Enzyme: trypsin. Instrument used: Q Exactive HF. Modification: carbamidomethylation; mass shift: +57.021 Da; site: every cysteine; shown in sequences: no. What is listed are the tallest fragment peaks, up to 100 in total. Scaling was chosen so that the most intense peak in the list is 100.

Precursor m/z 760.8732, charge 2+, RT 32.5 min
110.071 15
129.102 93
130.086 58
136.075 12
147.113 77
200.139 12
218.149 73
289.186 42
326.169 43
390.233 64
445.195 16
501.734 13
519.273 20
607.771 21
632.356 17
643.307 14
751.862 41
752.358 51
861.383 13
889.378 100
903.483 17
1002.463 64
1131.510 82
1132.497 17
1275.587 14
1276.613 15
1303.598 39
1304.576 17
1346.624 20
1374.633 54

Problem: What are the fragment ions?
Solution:
* 889.378 = b(7)
* 129.102 = y(1)-H2O
* 1131.510 = b(9)
* 147.113 = y(1)
* 218.149 = y(2)
* 1002.463 = b(8)
* 390.233 = y(4)
* 130.086 = y(1)-NH3
* 1374.633 = b(12)
* 752.358 = p-NH3²⁺
* 289.186 = y(3)
* 751.862 = p-H2O²⁺
* 1303.598 = b(11)
* 607.771 = b(10)-H2O²⁺
* 1346.624 = y(12)-H2O
* 519.273 = y(5)
* 632.356 = y(6)
* 445.195 = b(7)²⁺
* 1275.587 = a(11)
* 643.307 = b(11)-H2O²⁺
* 501.734 = b(8)²⁺
* 861.383 = a(7)
* 200.139 = y(2)-H2O

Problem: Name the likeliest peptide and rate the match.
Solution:
1. RDECQSIIETAAK - 0.99

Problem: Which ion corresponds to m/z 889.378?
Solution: The ion b(7) accounts for m/z 889.378: the first 7 residues (RDECQSI), charge 1+.